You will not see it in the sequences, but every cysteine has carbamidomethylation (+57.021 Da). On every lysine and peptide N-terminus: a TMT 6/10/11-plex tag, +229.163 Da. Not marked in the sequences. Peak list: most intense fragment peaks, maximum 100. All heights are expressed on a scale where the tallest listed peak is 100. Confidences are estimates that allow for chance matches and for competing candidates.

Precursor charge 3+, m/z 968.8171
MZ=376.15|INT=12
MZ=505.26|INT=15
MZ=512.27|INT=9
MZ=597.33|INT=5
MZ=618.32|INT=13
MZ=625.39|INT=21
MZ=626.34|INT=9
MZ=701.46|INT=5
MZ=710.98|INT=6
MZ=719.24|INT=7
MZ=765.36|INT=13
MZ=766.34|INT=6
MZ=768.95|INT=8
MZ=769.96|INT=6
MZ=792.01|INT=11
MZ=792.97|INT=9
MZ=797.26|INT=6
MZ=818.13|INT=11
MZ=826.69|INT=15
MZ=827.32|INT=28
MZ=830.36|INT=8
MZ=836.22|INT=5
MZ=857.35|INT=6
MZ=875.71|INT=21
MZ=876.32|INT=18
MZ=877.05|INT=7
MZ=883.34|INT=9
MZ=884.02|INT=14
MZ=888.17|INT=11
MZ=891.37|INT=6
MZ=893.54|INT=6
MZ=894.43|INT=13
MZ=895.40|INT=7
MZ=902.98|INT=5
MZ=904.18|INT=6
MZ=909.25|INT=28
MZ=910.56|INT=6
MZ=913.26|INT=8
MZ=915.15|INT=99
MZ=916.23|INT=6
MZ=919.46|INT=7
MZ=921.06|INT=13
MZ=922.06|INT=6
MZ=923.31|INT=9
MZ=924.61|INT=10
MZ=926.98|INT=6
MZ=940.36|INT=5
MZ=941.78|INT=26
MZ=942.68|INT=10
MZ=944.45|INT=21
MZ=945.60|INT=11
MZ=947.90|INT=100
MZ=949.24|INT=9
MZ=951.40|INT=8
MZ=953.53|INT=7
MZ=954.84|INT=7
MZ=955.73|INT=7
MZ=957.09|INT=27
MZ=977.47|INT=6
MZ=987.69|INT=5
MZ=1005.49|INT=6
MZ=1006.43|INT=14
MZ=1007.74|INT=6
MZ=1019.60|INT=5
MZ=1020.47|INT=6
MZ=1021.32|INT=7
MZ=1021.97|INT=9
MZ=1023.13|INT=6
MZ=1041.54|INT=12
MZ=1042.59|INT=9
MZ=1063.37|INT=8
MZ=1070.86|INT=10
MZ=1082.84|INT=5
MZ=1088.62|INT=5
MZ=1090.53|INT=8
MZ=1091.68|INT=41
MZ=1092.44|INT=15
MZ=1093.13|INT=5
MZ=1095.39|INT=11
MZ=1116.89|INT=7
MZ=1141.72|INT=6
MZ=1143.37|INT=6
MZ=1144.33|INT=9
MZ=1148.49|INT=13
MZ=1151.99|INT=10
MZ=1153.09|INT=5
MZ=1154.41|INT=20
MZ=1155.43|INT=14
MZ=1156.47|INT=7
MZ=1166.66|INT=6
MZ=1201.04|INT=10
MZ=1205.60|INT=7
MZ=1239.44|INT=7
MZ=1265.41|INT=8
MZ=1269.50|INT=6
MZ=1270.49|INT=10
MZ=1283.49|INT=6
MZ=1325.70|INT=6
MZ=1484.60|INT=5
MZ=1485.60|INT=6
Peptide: RGSLPAGAS[Phospho]WQNTDLFEM[Oxidation]IEK (confidence 0.80); alternatively RGS[Phospho]LPAGASWQNTDLFEM[Oxidation]IEK (confidence 0.15); alternatively RGSLPAGASWQNT[Phospho]DLFEM[Oxidation]IEK (confidence 0.05)
The site of the modification is ambiguous.
Observed mass: 2903.429 Da
Annotated peaks for the leading candidate:
376.15,y1
505.26,y2
512.27,b3-H2O
618.32,y3
625.39,b4-H2O
710.98,b11++
765.36,y4
766.34,y4 isotope
827.32,b14-H3PO4++
875.71,b14++
883.34,b15-H3PO4++
894.43,y5
895.40,y5 isotope
957.09,b16-H3PO4++
1006.43,b16++
1021.97,b17-H3PO4++
1041.54,y6
1042.59,y6 isotope
1070.86,b17++
1144.33,b18++
1151.99,b19-H3PO4++
1201.04,b19++
1269.50,y8
1484.60,y10
1485.60,y10 isotope

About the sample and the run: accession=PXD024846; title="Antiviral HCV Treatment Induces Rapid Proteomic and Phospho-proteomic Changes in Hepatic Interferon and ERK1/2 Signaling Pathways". Sample organism: Homo sapiens. Experimental condition: material: liver biopsy; clinical group: chronic hepatitis C virus infection; treatment: before and after direct-acting antiviral therapy mixed in TMT plex. Instrument used: Orbitrap Fusion. Fragments were measured at unit resolution, so match them within 0.5 m/z.